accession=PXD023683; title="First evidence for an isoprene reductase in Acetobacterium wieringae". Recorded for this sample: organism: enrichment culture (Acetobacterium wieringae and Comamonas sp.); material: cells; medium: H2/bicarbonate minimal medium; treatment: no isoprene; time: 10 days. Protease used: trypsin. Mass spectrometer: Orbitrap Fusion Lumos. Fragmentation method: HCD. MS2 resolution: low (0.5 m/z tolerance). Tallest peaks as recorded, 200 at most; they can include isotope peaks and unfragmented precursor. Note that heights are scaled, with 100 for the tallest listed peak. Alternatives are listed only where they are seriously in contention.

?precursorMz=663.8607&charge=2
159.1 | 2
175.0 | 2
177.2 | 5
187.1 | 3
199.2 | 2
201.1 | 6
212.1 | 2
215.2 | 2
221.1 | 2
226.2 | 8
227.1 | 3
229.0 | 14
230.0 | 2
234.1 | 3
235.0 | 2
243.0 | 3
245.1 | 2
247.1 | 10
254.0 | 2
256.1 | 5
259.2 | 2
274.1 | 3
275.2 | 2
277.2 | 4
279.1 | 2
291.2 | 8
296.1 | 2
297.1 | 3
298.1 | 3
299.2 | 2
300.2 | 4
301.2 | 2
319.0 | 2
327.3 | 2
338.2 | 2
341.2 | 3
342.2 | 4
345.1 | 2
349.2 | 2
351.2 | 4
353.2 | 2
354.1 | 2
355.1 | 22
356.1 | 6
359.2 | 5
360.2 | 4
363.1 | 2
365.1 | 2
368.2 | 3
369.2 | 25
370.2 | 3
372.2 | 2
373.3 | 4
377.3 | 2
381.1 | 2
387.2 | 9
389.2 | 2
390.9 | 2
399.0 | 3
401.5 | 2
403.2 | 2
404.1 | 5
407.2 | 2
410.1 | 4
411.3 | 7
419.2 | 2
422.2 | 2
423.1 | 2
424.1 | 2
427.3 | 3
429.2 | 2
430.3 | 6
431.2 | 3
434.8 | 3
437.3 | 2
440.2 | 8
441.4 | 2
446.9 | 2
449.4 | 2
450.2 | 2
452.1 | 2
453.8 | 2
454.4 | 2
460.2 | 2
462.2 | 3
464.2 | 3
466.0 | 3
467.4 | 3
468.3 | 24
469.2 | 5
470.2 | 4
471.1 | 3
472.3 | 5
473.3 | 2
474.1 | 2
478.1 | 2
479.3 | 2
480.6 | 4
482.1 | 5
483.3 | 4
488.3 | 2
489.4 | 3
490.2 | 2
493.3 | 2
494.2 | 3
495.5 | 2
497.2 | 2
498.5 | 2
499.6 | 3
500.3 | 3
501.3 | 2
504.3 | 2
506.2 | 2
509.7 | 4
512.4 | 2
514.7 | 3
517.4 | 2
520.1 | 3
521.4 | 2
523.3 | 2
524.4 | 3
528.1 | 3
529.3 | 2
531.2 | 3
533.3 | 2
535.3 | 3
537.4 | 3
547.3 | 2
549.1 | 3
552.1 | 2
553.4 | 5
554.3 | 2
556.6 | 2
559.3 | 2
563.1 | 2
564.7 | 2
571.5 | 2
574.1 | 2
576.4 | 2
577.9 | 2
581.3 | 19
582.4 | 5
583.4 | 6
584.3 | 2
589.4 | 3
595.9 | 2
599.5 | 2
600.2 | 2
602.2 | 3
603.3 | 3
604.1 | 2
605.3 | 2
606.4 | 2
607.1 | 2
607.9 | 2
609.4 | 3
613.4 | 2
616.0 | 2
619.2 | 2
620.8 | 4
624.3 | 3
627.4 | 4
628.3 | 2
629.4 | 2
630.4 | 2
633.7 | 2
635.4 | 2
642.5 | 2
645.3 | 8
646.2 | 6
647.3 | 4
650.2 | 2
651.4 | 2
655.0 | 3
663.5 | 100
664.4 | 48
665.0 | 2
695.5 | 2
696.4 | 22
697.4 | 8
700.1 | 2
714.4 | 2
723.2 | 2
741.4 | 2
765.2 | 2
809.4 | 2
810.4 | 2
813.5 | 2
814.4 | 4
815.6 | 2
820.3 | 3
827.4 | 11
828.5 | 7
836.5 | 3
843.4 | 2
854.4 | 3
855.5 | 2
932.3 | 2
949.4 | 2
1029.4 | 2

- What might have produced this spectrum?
  IDASIPQEILDL
How sure: near certain, 99%

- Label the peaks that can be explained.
  247.1 y2, 602.2 y5, 827.4 y7, 229.0 b2, 300.2 b3, 387.2 b4, 500.3 b5, 854.4 b8, 809.4 y7-H2O, 369.2 b4-H2O, 201.1 a2, 359.2 a4, 472.3 a5, 655.0 precursor-H2O^2, 370.2 b4-H2O 13C, 828.5 y7 13C

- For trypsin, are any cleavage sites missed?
  The peptide contains none.

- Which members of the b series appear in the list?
  b2, b3, b4, b5 and b8.

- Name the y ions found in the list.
  y2, y5 and y7.

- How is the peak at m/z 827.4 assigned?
  Ion y7 is the peak at m/z 827.4: the last 7 residues (PQEILDL), charge 1+.